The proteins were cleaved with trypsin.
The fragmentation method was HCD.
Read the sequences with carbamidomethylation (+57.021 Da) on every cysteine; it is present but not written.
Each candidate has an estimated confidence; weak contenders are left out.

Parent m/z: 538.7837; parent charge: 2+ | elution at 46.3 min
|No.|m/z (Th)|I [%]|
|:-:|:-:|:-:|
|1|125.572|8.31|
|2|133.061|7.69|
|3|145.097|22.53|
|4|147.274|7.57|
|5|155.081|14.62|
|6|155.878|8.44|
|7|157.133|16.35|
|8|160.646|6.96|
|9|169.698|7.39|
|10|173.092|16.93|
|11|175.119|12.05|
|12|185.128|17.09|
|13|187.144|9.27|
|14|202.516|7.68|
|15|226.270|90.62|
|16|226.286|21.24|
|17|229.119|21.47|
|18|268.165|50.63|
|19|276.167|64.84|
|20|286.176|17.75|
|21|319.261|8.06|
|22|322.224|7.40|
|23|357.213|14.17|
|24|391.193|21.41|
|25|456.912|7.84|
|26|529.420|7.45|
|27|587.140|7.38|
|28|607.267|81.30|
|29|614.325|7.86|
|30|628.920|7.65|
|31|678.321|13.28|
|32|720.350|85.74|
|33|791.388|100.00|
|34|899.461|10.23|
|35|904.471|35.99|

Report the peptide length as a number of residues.
10 amino acid residues.

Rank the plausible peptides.
ATLAITDDTR
Certainty: 99%
Other contenders: nothing close

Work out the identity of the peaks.
a(2) 145.097; b(2)-H2O 155.081; internal LA-CO 157.133; b(2) 173.092; y(1) 175.119; internal LA 185.128; b(3)-H2O 268.165; y(2) 276.167; b(3) 286.176; b(4) 357.213; y(3) 391.193; y(5) 607.267; y(6) 720.350; y(7) 791.388; y(8) 904.471

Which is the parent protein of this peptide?
Phosphoglycerate kinase, chloroplastic (P41758, Chlamydomonas reinhardtii), residues 91 to 100; the same sequence is also encoded elsewhere (other genes: 1).

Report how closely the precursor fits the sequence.
Theoretical m/z = 538.7828, thus error = +1.8 ppm.

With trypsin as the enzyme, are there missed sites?
No site was missed.

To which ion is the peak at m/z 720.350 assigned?
m/z 720.350, ion y(6), the last 6 residues (ITDDTR), charge 1+.